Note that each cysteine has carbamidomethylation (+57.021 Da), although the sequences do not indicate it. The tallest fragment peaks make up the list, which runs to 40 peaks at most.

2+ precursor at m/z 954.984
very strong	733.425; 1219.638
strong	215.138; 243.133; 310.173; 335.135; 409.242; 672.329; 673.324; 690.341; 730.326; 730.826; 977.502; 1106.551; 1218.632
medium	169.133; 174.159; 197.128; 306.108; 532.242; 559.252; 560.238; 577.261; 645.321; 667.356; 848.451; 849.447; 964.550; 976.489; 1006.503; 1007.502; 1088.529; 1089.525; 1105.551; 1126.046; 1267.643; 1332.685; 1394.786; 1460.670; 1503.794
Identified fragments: 310.173 [y2 +YK]; 409.242 [y3 +V]; 733.425 [y6 +PQV]; 848.451 [y7 +D]; 977.502 [y8 +E]; 1105.551 [y9 +Q]; 1218.632 [y10 +L]; 243.133 [b2 +EL]; 577.261 [b5 +YGN]; 690.341 [b6 +I]; 1088.529 [y9-NH3]; 559.252 [b5-H2O]; 560.238 [b5-NH3]; 672.329 [b6-H2O]; 673.324 [b6-NH3]; 215.138 [a2]; 335.135 [internal YGN]; 849.447 [y7 M+1]; 1089.525 [y9-NH3 M+1]; 1106.551 [y9 M+1]; 1219.638 [y10 M+1]
Candidate: ELYGNILQEDPQVVYK as its M+1 isotope (prob. 85%) or ELYGNILQ(deam)EDPQVVYK (prob. 5%)
The 1 Da shift has two readings: isotope or deamidation.
Mods: none
Calculated monoisotopic mass: 1906.9676 Da
Protein: Phosphatidate cytidylyltransferase, mitochondrial (Tamm41, G3HVG5)
Protein's organism: Cricetulus griseus
Precursor neutral mass: 1907.953 Da (M+1 peak)
Order not shown by the fragments: E1-L2, Y3-N5, P11-V13, Y15-K16

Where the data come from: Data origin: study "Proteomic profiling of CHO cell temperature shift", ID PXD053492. The specimen is from Cricetulus griseus. Conditions of this sample: strain: CHO-K1 (monoclonal antibody producing); material: cells; medium: SFM-II; treatment: temperature shift to 31 °C. Enzymatic digestion was performed using trypsin. The instrument was Orbitrap Eclipse, and the fragmentation method was HCD.